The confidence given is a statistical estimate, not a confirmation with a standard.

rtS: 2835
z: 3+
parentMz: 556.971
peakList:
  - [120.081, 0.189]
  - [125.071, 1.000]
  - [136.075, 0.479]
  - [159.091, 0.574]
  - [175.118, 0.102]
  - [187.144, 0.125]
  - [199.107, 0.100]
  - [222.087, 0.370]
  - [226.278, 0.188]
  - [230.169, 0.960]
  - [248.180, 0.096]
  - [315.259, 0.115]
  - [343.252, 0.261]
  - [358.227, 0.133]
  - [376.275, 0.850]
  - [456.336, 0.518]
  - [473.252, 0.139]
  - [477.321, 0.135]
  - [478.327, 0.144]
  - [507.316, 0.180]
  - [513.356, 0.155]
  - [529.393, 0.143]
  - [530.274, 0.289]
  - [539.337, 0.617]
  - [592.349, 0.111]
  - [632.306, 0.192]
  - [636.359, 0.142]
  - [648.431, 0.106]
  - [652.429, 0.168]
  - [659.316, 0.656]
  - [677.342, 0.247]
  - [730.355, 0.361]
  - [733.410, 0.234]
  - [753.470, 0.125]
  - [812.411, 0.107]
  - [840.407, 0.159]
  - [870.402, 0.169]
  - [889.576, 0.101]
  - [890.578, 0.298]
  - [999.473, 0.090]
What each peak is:
376.275 → y1 +K[TMT6plex]
539.337 → y2 +Y
652.429 → y3 +L
753.470 → y4 +T
358.227 → b1 +[TMT6plex]-Q
473.252 → b2 +D
659.316 → b4 +AD
730.355 → b5 +A
999.473 → b7-H2O
136.075 → imm Y
159.091 → imm W
230.169 → cleaved tag
What it could be:
* [TMT6plex]-QDADAWTLYK[TMT6plex] - almost certain
Monoisotopic mass: 1667.8925 Da | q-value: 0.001 | From protein: Nonsense-mediated mRNA decay factor SMG5 (SMG5, Q9UPR3) | Taxon: Homo sapiens | Observed mass: 1667.891 Da | Stretches of unproven order: A3-D4

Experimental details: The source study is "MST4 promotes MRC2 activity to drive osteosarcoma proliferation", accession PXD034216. The sample is from Homo sapiens. Sample details: strain: SaOS-2; material: osteosarcoma cells; tmt mix: MST4 overexpression and empty vector control, three replicates each. Protein cleavage by trypsin. Instrument: Orbitrap Fusion; fragmentation: HCD.